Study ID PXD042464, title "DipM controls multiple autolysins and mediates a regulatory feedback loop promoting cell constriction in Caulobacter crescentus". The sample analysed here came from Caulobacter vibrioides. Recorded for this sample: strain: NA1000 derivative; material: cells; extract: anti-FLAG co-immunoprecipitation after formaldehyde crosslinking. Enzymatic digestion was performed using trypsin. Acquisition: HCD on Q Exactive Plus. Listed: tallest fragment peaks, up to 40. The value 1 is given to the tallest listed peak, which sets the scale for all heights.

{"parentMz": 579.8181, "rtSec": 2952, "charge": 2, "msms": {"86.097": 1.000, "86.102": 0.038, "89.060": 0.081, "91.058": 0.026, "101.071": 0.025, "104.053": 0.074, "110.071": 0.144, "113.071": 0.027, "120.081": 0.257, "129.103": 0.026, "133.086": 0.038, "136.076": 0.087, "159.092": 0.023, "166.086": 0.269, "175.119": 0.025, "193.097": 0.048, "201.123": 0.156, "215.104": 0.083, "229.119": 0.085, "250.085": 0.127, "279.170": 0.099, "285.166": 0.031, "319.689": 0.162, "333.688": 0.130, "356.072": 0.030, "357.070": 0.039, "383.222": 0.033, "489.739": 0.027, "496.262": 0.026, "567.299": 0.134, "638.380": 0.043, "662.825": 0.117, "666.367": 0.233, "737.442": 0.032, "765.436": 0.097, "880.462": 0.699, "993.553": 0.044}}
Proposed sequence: AGRPNAVVDLF [very strong]
Mods: none
Chemical formula: C52H83N15O15
Theoretical neutral mass: 1157.6193 Da
Cleavages seen: 7 of 10
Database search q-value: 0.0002
From protein: Xaa-pro dipeptidyl-peptidase (CCNA_02237, A0A0H3CBJ5)
Location: 253-263
Precursor neutral mass: 1157.622 Da
Specificity: one end was not made by the enzyme
Fragment matches: 86.097 -> imm. L/I, 880.462 -> b9, 166.086 -> y1, 120.081 -> imm. F, 666.367 -> b7, 201.123 -> internal-DL-CO, 567.299 -> b6, 333.688 -> b7²⁺, 279.170 -> y2, 765.436 -> b8, 229.119 -> internal-DL, 215.104 -> internal-VD, 993.553 -> b10, 383.222 -> b8²⁺, 737.442 -> a8, 285.166 -> b3, 496.262 -> b5, 101.071 -> a2